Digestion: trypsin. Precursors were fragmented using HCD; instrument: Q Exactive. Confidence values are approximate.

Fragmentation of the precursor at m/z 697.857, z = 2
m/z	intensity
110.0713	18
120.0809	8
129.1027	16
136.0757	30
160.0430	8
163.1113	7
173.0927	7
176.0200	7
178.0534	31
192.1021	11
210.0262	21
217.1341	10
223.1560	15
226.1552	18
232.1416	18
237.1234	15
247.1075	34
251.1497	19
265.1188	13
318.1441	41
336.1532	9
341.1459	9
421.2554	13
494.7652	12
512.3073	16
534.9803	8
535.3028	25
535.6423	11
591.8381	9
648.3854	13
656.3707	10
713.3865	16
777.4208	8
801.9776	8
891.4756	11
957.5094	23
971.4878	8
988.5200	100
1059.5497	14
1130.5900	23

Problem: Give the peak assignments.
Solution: imm F at 120.0809, imm Y at 136.0757, int TA at 173.0927, a2 at 237.1234, b2-H2O at 247.1075, b2 at 265.1188, b3-H2O at 318.1441, b3 at 336.1532, int PNE at 341.1459, y8++ at 494.7652, y4 at 535.3028, y5 at 648.3854, y6 at 777.4208, y7 at 891.4756, y8-NH3 at 971.4878, y8 at 988.5200, y9 at 1059.5497, y10 at 1130.5900

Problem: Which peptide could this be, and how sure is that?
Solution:
#1 YTAAPNEIFVNR 99%

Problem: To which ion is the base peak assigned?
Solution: That's y8 at m/z 988.5200, in other words the last 8 residues (PNEIFVNR), charge 1+.

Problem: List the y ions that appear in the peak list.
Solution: y4, y5, y6, y7, y8, y9 and y10.